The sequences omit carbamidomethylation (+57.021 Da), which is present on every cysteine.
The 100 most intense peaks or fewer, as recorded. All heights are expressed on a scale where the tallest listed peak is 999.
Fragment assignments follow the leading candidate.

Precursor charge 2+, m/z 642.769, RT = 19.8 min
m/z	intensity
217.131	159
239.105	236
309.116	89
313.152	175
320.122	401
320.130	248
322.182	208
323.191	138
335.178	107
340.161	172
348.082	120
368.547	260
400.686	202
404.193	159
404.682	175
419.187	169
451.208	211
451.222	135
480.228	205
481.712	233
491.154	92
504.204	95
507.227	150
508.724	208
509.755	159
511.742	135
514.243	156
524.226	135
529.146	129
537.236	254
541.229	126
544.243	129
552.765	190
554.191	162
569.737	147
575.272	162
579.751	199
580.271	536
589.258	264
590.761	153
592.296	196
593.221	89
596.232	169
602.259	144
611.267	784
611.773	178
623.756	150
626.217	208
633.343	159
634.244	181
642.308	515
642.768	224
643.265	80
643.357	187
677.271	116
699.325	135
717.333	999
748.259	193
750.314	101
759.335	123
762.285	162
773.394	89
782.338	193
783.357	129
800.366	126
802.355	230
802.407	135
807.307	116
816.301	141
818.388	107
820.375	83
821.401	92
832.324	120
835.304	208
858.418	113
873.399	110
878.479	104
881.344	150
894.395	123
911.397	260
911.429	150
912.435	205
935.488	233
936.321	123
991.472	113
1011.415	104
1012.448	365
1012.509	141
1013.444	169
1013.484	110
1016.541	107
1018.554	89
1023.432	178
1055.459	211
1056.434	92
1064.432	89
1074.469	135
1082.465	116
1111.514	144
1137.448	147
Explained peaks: b3 (320.122); y2 (322.182); y6-H2O++ (400.686); y3 (451.222); b5-CH4SO (504.204); y4 (580.271); prec-NH3++ (634.244); prec++ (642.768); prec++ isotope (643.265); y5-H2O (699.325); y5 (717.333); y6-H2O (800.366); b7-H2O (816.301); y6 (818.388); y9 (1137.448)
Candidate sequences:
1. FGDM[Oxidation]THEEFR - firm
PTMs: oxidation on M4; Cleavages seen: 7 of 9; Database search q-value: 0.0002; Neutral mass: 1283.523 Da; Residues whose order the peaks leave open: G2-D3, F9-R10

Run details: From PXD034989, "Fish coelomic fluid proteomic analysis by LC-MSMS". Proteins were digested with trypsin. The instrument in this experiment was timsTOF Pro.